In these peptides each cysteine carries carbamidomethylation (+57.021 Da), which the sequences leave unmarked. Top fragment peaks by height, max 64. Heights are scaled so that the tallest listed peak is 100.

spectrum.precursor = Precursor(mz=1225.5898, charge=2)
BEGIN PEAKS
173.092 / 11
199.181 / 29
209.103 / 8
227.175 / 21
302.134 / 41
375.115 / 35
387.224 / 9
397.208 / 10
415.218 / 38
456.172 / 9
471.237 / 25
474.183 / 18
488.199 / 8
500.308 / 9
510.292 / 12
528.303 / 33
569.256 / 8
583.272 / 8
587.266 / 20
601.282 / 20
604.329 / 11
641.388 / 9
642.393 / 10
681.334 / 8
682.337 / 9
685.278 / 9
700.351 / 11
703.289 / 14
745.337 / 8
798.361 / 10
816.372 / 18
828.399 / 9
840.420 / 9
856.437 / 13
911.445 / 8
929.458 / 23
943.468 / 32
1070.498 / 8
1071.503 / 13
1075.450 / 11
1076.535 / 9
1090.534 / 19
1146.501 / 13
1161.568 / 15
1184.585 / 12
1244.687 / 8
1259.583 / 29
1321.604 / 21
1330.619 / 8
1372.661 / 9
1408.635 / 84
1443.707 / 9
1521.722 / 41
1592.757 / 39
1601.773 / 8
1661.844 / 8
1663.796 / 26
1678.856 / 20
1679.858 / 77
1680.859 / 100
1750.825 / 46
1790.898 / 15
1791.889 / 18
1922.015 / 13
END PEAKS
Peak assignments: 471.237 [y4], 856.437 [y8], 943.468 [y9 +S], 1090.534 [y10 +F], 1161.568 [y11 +A], 1321.604 [y12 +C], 1408.635 [y13 +S], 1521.722 [y14 +I], 1592.757 [y15 +A], 1663.796 [y16 +A], 1750.825 [y17 +S], 227.175 [b2 +LI], 601.282 [b6], 700.351 [b7 +V], 929.458 [b10 +SAA], 681.334 [y6-NH3], 583.272 [b6-H2O], 682.337 [b7-H2O], 911.445 [b10-H2O], 199.181 [a2], 209.103 [int HA], 302.134 [int DVS], 375.115 [int SDGD]
Candidate peptides:
#1 LISDGDVSAAISCAFSGTNIHALM (secure)
PTMs: only the fixed ones
Calculated monoisotopic mass: 2449.1617 Da
Precursor error: +1.3 ppm
Explained intensity: 46%
Bond coverage: 13 of 23
Source protein: D-fructose 1,6-bisphosphatase class 2/sedoheptulose 1,7-bisphosphatase (slr2094, P73922)
Protein's organism: Synechocystis sp.
Precursor neutral mass: 2449.165 Da
Residues the ladder does not order: S3-D6, G17-I20, H21-M24

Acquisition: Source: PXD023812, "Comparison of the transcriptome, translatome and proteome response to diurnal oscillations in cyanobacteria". Source organism: Synechocystis sp. PCC 6803 substr. GT-I. The sample: strain: PCC 6803 substrain GT-I; material: cells; medium: BG-11; setting: turbidostat photobioreactor, artificial day-night light regime, 7% CO2. Digested with trypsin. Peptides were fragmented with HCD and the spectra were recorded on Q Exactive HF.